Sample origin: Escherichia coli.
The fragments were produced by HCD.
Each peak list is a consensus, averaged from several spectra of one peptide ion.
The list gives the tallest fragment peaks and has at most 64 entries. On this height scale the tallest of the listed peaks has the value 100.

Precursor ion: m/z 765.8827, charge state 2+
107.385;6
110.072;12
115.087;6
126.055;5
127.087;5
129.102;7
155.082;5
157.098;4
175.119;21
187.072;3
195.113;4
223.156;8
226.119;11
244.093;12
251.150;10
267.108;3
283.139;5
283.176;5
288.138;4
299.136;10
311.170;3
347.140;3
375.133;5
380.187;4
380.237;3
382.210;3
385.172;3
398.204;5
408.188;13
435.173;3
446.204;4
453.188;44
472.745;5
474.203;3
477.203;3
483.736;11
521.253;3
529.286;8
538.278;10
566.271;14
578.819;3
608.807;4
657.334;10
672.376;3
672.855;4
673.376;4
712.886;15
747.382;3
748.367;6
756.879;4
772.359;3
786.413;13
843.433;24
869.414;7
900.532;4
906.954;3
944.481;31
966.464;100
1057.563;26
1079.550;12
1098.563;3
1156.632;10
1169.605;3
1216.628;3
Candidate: GEGMVLTGPK(cam)EAER
Reliability: 35%
Close rivals: GEGMVLTGPKEAE(cam)R 30%; GEGMVLTGPKE(cam)AER 30%
From protein: DNA-directed RNA polymerase subunit beta' (rpoC, P0A8T7)
Location: 522-535
Protein's organism: Escherichia coli
Ions assigned for the first candidate:
944.481  y8
1057.563  y9
843.433  y7
175.119  y1
786.413  y6
244.093  b3
1156.632  y10
529.286  y9^2+
375.133  b4
472.745  y8^2+
288.138  int. GMV
446.204  a5
756.879  parent-H2O^2+
672.855  y12^2+
474.203  b5
347.140  a4
578.819  y10^2+
187.072  b2